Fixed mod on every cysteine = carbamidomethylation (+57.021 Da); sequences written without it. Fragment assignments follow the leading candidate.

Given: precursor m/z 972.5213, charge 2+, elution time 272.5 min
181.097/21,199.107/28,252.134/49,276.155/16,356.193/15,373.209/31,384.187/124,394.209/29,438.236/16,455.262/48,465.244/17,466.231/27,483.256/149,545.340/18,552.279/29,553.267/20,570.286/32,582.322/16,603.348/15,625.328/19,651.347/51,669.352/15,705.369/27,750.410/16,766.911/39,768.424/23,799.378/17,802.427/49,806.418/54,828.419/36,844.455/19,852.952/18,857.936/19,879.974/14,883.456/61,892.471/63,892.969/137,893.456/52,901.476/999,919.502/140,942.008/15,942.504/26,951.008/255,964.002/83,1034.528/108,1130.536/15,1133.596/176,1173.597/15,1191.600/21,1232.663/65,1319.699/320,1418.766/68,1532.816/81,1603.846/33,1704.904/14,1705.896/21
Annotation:
| m/z | ion |
|---|---|
| 276.155 | y2 |
| 545.340 | y4 |
| 705.369 | y5 |
| 806.418 | y6 |
| 919.502 | y7 |
| 1034.528 | y8 |
| 1133.596 | y9 |
| 1232.663 | y10 |
| 1319.699 | y11 |
| 1418.766 | y12 |
| 1532.816 | y13 |
| 766.911 | y13²⁺ |
| 1603.846 | y14 |
| 802.427 | y14²⁺ |
| 1704.904 | y15 |
| 852.952 | y15²⁺ |
| 901.476 | y16²⁺ |
| 625.328 | b6 |
| 651.347 | y11-H2O²⁺ |
| 892.471 | y16-H2O²⁺ |
| 892.969 | y16-NH3²⁺ |
| 394.209 | b4-H2O |
| 964.002 | prec-NH3²⁺ |
| 181.097 | internal PT-H2O |
| 199.107 | internal PT |
| 384.187 | internal PTAN |
| 483.256 | internal PTANV |
| 570.286 | internal PTANVS |
| 1705.896 | y15 M+1 |
Putative IDs:
#1 [Carbamyl]-VPTANVSVVDLTCRLEK, near certain
Mods: carbamylation on the N-terminus; Chemical formula: C82H142N24O28S; Calculated mass: 1943.0146 Da; Precursor error: +6.9 ppm; Explained intensity: 77%; Neutral mass: 1943.028 Da

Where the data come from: Sample organism: Homo sapiens. Recorded for this sample: material: cell lysate tryptic digest; method: 1D RP UHPLC-MS/MS, 480 min gradient. Protein cleavage by trypsin. The method of fragmentation was HCD.